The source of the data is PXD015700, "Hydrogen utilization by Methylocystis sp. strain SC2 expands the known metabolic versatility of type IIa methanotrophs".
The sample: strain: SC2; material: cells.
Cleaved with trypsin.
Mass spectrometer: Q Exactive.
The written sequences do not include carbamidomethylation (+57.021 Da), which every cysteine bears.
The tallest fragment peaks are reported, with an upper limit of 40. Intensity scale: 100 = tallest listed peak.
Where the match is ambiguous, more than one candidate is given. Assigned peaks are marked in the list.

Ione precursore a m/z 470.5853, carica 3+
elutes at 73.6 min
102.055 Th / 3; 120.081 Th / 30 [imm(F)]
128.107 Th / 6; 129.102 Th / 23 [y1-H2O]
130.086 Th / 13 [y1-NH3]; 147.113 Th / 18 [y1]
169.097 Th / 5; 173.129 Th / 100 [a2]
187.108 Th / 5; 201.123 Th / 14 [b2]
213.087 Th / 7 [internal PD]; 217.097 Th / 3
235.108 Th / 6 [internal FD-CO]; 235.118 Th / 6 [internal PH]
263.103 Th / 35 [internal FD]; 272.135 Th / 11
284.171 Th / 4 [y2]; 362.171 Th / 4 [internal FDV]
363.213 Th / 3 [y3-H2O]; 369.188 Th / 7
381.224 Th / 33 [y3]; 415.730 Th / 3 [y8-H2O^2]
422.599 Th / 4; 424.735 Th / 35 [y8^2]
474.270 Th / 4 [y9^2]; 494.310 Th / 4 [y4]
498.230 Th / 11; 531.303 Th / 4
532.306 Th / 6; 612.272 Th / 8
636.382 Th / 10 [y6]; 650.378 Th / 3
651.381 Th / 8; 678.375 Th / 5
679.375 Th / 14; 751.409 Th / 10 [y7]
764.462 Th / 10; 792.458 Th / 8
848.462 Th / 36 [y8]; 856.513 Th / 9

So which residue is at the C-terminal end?
Lysine (K)

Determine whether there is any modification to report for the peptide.
No, there is none to report.

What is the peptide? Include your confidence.
#1 SIFDVPDAALPHK (99%)

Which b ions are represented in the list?
b2.

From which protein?
Formylmethanofuran dehydrogenase subunit A (F7D13_14965, A0ABX6EKH1, Methylocystis rosea), residues 523 to 535; the same sequence is also encoded elsewhere (other genes: 1).

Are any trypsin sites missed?
The peptide contains none.

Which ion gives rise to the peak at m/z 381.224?
The peak at m/z 381.224 is the ion y3, which here means the last 3 residues (PHK), charge 1+.